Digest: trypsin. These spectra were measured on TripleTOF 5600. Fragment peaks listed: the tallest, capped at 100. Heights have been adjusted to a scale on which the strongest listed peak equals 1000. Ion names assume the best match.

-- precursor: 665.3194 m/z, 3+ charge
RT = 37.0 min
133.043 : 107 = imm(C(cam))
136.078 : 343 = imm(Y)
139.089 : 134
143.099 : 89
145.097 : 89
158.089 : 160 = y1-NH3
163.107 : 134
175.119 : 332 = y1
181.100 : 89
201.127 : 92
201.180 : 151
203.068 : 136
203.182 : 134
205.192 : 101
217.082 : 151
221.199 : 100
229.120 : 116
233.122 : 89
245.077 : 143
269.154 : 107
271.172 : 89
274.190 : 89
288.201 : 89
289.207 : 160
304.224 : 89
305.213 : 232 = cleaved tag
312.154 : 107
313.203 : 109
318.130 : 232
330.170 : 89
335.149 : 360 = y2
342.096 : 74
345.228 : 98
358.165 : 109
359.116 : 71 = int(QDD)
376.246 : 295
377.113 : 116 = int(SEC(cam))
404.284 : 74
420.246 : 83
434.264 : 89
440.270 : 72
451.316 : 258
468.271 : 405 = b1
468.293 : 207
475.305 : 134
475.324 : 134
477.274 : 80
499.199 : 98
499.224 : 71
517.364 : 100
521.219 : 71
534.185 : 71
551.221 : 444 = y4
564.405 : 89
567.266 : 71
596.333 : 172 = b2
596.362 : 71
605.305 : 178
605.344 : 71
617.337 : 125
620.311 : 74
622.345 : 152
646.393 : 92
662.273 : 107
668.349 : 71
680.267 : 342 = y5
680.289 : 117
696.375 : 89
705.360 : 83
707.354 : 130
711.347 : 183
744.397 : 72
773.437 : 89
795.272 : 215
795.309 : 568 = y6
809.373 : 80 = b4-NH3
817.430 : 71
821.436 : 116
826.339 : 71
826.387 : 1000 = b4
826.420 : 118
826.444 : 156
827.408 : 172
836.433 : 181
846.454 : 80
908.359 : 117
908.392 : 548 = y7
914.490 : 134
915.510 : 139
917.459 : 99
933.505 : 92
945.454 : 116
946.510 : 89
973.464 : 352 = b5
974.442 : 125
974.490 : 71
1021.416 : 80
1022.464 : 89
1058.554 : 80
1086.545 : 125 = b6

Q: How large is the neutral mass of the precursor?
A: The expression (m/z − 1.00728) × 3 evaluates to 1992.936 Da.

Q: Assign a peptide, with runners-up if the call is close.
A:
1. (itraq8)-YQDDFLLDESEC(cam)R [0.99]

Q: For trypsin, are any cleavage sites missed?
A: No.

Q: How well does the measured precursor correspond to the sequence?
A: Expected m/z 665.3087; deviation +16.1 ppm.